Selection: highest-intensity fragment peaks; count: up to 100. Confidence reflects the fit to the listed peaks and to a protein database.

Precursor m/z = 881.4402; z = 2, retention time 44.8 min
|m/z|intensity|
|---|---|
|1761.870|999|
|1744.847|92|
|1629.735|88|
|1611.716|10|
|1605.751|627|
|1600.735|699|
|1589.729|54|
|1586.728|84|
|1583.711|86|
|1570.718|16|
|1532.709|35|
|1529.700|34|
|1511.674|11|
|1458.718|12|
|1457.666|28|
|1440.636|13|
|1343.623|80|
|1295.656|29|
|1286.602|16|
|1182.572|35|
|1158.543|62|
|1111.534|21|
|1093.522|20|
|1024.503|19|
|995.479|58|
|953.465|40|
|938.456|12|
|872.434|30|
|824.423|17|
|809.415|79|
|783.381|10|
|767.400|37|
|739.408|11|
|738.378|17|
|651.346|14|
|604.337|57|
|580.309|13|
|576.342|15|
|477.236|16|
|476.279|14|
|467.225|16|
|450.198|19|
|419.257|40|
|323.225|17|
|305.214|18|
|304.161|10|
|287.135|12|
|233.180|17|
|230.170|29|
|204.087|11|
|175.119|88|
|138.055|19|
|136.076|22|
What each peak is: 175.119 y1 +R; 304.161 y2 +E; 467.225 y3 +Y; 580.309 y4 +L; 651.346 y5 +A; 738.378 y6 +S; 809.415 y7 +A; 938.456 y8 +E; 995.479 y9 +G; 1158.543 y10 +Y; 1286.602 y11 +Q; 1343.623 y12 +G; 419.257 b1 +[TMTpro]-N; 476.279 b2 +G; 604.337 b3 +Q; 767.400 b4 +Y; 824.423 b5 +G; 953.465 b6 +E; 1024.503 b7 +A; 1111.534 b8 +S; 1182.572 b9 +A; 1295.656 b10 +L; 1458.718 b11 +Y; 287.135 y2-NH3; 450.198 y3-NH3; 1093.522 b8-H2O; 576.342 a3; 739.408 a4; 872.434 parent-H2O++; 1761.870 parent; 477.236 int(ALYE); 136.076 Imm-Y; 305.214 intact tag
ID: [TMTpro]-NGQYGEASALYER - confident
Chemical formula: C70[13C]7H117N19[15N]2O26
Error: +0.2 ppm
Cleavages seen: 12 of 12
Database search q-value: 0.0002
Source protein: Mitochondrial import receptor subunit TOM34 (Tomm34, Q3KRD5)
Position in protein: 22-34
Protein's organism: Rattus norvegicus
Stretches of unproven order: none

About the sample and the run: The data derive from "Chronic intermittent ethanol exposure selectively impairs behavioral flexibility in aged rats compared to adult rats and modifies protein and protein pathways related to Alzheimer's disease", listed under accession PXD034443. The sample is from Rattus norvegicus. Sample conditions: material: hippocampus; time: young adult (8 weeks old at start); tmt mix: ethanol gavage and water gavage rats; fraction: 13. Cleaved with trypsin. The peptides were measured on Q Exactive HF.